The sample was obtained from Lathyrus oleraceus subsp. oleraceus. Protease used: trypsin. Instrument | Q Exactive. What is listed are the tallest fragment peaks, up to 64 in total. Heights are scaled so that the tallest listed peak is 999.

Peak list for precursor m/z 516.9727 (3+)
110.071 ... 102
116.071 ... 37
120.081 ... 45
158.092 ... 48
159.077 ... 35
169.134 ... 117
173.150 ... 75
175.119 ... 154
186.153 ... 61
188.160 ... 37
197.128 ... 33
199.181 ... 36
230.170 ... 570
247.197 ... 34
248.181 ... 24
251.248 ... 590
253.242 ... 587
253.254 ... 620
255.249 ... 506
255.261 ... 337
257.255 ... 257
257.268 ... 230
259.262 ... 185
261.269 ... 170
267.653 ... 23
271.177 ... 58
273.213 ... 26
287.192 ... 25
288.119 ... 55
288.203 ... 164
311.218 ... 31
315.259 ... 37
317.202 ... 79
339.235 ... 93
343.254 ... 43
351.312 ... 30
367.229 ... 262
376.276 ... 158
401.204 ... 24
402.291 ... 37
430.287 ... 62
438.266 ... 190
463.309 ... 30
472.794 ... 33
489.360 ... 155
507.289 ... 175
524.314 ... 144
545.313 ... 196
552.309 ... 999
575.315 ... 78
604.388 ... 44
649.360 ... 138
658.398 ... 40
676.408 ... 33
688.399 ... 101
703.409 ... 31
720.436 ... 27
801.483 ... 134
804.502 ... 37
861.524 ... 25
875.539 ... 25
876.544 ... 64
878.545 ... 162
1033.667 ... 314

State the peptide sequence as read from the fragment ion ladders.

Precursor record: m/z 516.9727 | charge 3+ | neutral mass 1547.896 Da.

Starting from water plus a proton (19.018), the y series reads from the C-terminus:
y1 175.119: +156.101 = R
y2 288.203: +113.084 = L/I
y? 575.315: +287.112 = maybe T + W; order not shown
y? 688.399: +113.084 = L/I
y? 801.483: +113.084 = L/I
From: last y ion; to: whole peptide (MH+); difference: 747.42 = a gap, left open

b ladder, read from the N-terminal end, beginning with a proton (1.007):
b1 367.229: +366.222 = H with the terminal +229.16
b2 438.266: +71.037 = A
b3 552.309: +114.043 = N
b4 649.360: +97.051 = P

The complement of y 801.483 lies 99.07 from b 649.360: V

The steps fix (tmt)-HANPVLL(287.112 Da)LR, where a mass stands for residues that they leave open. I and L are not distinguished.

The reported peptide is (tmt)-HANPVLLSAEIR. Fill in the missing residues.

287.112 Da is SAE, whose residues add up to 287.112.
Calculated mass 1547.899 Da; observed 1547.896 Da.

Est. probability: 99%
Identified fragments: Imm-H at 110.071 | y1-NH3 at 158.092 | y1 at 175.119 | cleaved tag at 230.170 | b3-H2O^2 at 267.653 | y2-NH3 at 271.177 | SAE internal at 288.119 | y2 at 288.203 | a1 at 339.235 | b1 at 367.229 | LSAE internal at 401.204 | b2 at 438.266 | a3 at 524.314 | b3 at 552.309 | y5 at 575.315 | b4 at 649.360 | y6 at 688.399 | y7 at 801.483